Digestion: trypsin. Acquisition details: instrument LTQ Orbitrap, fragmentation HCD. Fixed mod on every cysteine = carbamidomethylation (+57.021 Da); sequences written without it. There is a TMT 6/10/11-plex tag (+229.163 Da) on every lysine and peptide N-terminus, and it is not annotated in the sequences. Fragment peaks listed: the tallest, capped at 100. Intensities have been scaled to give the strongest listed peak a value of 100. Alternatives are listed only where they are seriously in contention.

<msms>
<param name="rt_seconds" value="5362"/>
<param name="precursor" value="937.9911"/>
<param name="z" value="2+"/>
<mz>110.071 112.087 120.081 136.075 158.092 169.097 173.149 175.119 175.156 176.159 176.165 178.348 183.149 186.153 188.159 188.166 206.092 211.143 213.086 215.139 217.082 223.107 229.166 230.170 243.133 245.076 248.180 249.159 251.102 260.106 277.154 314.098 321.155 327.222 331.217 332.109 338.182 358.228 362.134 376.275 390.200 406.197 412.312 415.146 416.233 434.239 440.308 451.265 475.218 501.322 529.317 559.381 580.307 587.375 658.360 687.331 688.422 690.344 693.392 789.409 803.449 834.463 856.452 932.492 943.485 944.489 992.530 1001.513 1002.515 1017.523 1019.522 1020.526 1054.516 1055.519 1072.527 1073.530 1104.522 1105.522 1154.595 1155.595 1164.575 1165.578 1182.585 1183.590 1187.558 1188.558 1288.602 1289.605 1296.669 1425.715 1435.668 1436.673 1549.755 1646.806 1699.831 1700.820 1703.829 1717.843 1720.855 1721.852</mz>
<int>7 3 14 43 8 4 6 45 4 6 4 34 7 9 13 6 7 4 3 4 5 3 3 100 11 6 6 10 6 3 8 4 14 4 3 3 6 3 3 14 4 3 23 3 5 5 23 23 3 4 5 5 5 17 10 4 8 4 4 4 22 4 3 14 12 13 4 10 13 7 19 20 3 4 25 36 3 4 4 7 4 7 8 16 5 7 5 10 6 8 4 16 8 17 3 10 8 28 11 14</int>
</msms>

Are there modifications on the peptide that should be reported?
No, nothing to report.

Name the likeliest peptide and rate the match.
  PIFTDESYLELYR [99%]

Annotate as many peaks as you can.
y1 = 175.119; y2 = 338.182; y3 = 451.265; y4 = 580.307; y5 = 693.392; y6 = 856.452; y7 = 943.485; y8 = 1072.527; y9 = 1187.558; y10 = 1288.602; y11 = 1435.668; b1 = 327.222; b2 = 440.308; b3 = 587.375; b4 = 688.422; b5 = 803.449; b6 = 932.492; b7 = 1019.522; b8 = 1182.585; y1-NH3 = 158.092; y2-NH3 = 321.155; y3-NH3 = 434.239; y8-H2O = 1054.516; b7-H2O = 1001.513; b8-H2O = 1164.575; a2 = 412.312; a3 = 559.381; a8 = 1154.595; internal DES-H2O = 314.098; internal DES = 332.109; internal YLE = 406.197; imm. R-NH3 = 112.087; imm. F = 120.081; imm. Y = 136.075; tag ion = 230.170; y7 13C = 944.489; b7-H2O 13C = 1002.515; b7 13C = 1020.526; y9 13C = 1188.558

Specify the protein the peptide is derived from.
Exosome complex component 10 (EXOSC10, Q01780, Homo sapiens), residues 484 to 496 (shared; other genes: 1).

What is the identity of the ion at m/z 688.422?
The peak at m/z 688.422 is b4: the first 4 residues (PIFT), charge 1+.